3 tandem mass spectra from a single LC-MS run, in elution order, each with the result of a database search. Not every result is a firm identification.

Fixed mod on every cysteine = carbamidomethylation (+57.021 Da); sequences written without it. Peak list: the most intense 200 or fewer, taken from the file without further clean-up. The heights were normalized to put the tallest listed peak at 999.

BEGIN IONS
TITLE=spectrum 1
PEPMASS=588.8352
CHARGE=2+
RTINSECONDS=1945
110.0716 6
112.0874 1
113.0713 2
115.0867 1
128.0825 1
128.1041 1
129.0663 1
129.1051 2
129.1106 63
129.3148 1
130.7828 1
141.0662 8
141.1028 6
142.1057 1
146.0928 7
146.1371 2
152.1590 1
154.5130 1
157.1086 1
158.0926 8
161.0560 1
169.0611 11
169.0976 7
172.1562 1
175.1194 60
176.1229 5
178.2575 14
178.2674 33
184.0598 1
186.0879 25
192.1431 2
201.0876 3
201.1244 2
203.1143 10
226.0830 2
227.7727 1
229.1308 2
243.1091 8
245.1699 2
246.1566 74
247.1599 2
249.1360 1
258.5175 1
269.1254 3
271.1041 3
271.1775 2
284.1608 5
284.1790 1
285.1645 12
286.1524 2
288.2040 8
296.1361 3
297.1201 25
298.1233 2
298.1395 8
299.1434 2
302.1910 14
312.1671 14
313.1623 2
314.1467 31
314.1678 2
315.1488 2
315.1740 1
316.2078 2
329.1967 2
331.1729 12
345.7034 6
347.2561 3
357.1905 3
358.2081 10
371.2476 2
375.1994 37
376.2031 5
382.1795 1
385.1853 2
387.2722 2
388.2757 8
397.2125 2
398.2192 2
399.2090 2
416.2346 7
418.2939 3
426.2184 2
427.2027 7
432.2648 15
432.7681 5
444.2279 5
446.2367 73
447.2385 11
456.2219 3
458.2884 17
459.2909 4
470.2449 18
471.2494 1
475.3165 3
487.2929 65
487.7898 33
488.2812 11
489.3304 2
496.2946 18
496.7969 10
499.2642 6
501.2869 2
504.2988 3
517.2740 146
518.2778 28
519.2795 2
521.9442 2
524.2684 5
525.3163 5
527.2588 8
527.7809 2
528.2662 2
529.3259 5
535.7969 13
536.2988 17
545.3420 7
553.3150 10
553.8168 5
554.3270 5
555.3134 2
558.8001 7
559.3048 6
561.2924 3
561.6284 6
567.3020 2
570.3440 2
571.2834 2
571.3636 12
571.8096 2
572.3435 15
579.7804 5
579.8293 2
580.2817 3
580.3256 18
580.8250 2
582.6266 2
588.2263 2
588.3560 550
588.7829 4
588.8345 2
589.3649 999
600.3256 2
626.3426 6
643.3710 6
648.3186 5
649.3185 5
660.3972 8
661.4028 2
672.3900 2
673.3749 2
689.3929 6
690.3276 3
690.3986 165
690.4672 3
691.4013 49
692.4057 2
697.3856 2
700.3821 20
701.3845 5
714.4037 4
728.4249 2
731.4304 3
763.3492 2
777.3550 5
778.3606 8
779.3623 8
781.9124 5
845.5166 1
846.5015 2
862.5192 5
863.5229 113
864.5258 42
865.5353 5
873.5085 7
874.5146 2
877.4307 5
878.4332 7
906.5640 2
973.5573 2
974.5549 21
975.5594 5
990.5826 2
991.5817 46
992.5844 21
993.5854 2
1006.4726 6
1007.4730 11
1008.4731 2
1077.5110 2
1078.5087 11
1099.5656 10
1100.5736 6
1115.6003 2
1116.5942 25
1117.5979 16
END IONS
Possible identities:
1. RALYRAAEAR (90%)
Calculated monoisotopic mass: 1175.6523 Da
Explained intensity: 14%
Bond coverage: 6 of 9
Fragment annotation: 112.0874 is Imm-R-NH3, 157.1086 is y1-H2O, 158.0926 is y1-NH3, 175.1194 is y1, 176.1229 is y1 13C, 229.1308 is y2-NH3, 246.1566 is y2, 247.1599 is y2 13C, 357.1905 is y3-H2O, 375.1994 is y3, 376.2031 is y3 13C, 446.2367 is y4, 447.2385 is y4 13C, 499.2642 is y5-H2O, 504.2988 is b4, 517.2740 is y5, 518.2778 is y5 13C, 519.2795 is y5 13C2, 579.8293 is precursor-H2O++, 580.3256 is precursor-NH3++, 580.8250 is precursor-NH3++ 13C, 588.8345 is precursor++, 643.3710 is b5-NH3, 660.3972 is b5, 661.4028 is b5 13C, 673.3749 is y6, 714.4037 is b6-NH3, 731.4304 is b6

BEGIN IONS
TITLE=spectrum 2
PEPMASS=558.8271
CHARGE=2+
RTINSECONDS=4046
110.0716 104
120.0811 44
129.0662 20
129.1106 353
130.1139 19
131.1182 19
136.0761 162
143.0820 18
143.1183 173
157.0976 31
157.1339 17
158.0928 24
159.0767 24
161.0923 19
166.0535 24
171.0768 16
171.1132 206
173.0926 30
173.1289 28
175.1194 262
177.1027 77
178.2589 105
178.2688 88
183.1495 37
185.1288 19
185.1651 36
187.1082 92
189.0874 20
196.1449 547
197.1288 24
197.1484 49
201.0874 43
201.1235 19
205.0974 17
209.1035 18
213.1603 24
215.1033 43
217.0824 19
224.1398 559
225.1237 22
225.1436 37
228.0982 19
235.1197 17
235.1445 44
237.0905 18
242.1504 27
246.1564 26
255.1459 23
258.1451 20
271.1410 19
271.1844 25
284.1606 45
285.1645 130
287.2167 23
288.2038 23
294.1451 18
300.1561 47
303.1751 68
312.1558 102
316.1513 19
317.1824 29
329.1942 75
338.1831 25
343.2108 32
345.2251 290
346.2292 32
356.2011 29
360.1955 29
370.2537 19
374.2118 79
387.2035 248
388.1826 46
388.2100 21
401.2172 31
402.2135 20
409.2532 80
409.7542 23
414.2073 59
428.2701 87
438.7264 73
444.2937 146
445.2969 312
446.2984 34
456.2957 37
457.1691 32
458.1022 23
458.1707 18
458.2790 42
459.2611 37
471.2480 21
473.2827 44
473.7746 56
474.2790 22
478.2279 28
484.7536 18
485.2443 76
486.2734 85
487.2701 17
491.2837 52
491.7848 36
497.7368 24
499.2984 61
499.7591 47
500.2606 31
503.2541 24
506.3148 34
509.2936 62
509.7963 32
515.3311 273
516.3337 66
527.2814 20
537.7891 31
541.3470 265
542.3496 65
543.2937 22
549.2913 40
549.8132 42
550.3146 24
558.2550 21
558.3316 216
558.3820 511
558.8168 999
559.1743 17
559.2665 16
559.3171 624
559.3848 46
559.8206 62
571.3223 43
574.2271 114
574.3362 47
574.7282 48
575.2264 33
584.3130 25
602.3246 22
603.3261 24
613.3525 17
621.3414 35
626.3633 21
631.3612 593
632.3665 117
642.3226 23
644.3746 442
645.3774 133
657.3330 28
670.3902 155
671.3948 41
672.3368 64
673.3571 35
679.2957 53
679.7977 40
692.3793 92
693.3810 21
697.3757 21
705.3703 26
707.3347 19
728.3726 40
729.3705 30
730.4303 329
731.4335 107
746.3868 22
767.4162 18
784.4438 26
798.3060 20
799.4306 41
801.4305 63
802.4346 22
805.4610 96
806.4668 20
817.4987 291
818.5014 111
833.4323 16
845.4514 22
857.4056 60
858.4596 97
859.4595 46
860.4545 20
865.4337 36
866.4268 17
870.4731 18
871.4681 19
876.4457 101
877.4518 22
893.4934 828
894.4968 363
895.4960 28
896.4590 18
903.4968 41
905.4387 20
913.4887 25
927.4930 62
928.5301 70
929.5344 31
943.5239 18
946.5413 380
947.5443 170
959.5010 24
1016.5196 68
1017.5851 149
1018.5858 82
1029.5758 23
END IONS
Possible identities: none found

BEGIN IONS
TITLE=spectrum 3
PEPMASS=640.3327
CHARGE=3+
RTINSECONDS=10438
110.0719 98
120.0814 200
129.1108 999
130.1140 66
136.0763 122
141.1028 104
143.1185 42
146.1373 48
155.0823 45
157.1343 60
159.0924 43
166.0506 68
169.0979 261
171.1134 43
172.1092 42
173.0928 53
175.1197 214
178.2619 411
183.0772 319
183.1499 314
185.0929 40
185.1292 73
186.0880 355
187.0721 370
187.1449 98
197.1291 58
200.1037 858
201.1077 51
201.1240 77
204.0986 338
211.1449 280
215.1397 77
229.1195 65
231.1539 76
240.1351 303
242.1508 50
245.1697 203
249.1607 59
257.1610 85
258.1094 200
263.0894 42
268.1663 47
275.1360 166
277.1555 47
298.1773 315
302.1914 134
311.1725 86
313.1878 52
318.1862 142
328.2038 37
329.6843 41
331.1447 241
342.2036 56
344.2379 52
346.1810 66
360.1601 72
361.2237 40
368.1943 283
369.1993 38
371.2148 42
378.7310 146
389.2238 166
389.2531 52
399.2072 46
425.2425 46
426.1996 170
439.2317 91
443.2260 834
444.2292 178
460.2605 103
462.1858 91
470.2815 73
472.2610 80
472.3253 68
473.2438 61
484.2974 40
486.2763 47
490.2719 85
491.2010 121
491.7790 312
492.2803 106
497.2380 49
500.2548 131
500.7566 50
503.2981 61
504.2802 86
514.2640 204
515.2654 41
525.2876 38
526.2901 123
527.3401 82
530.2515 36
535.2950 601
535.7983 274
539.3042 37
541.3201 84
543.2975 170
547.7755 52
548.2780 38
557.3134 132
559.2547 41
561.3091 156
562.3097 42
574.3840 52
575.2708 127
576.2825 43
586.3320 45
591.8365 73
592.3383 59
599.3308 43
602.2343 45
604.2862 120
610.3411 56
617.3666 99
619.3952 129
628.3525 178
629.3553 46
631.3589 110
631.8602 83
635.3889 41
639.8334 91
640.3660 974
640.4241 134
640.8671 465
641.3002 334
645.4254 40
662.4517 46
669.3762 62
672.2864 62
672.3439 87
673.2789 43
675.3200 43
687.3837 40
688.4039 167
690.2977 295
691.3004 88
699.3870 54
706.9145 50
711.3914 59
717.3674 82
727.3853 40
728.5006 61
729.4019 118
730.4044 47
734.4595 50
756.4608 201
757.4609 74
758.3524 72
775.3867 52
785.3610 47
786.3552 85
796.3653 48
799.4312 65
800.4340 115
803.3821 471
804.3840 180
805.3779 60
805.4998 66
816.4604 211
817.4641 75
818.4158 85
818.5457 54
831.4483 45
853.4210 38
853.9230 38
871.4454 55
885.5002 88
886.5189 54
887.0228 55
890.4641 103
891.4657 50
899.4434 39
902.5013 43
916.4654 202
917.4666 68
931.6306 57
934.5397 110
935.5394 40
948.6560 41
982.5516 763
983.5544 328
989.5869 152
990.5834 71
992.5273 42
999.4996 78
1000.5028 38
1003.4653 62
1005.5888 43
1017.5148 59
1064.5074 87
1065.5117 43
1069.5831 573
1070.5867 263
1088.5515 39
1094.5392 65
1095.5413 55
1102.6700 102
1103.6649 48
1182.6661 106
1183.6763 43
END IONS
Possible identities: no reliable match

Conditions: The analysed material came from Rhizobium etli CFN 42. Sample conditions: strain: CFN42; material: free-living cells; setting: free-living culture; time: 6 h growth; medium: minimal medium with ammonium chloride and succinate. Protease: trypsin. The fragmentation method was HCD, and the measurements were made on LTQ.